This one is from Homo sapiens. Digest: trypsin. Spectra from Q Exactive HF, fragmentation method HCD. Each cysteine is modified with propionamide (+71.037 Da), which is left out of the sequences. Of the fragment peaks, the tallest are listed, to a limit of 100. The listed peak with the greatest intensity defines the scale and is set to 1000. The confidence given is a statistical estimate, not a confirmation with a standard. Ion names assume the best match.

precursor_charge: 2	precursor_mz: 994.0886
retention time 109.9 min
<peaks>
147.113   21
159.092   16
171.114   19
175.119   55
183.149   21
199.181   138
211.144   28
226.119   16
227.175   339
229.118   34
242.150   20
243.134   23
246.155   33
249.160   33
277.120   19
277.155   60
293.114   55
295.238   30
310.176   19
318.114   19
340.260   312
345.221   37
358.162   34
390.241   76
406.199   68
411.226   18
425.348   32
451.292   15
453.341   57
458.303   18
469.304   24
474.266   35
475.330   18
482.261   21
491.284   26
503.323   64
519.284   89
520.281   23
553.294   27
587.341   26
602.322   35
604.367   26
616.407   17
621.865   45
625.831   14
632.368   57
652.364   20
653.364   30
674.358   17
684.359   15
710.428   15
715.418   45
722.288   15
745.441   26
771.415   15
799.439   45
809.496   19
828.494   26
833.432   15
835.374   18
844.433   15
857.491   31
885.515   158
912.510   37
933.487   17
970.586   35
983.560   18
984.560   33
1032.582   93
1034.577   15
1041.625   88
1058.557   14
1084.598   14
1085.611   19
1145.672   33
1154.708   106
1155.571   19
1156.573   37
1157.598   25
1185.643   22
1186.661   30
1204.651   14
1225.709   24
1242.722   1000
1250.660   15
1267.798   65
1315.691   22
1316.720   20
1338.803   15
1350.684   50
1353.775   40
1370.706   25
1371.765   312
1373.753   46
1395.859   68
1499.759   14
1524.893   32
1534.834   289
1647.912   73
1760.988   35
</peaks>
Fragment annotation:
  175.119 y1 +R
  246.155 y2 +A
  345.221 y3 +V
  474.266 y4 +E
  602.322 y5 +Q
  715.418 y6 +L
  828.494 y7 +L
  885.515 y8 +G
  1032.582 y9 +F
  1145.672 y10 +L
  1242.722 y11 +P
  621.865 y11++
  1371.765 y12 +E
  1534.834 y13 +Y
  1647.912 y14 +L
  1760.988 y15 +L
  227.175 b2 +LI
  340.260 b3 +L
  453.341 b4 +L
  616.407 b5 +Y
  745.441 b6 +E
  1225.709 y11-NH3
  199.181 a2
  425.348 a4
  171.114 internal-GL
  183.149 internal-PL-CO
  211.144 internal-PL
  229.118 internal-EV
  242.150 internal-LQ
  249.160 internal-LY-CO
  277.155 internal-LY
  293.114 internal-YE
  390.241 internal-LLY
  406.199 internal-LYE
  503.323 internal-ILLY
  519.284 internal-LLYE
Matches:
1. LILLYEPLFGLLQEVAR 0.99
Chemical formula: C96H155N21O24
Mass error: +3.7 ppm
Share of listed intensity explained: 69%
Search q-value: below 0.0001
From protein: Nucleolus and neural progenitor protein (NEPRO, Q6NW34)
Species: Homo sapiens
Observed mass: 1986.163 Da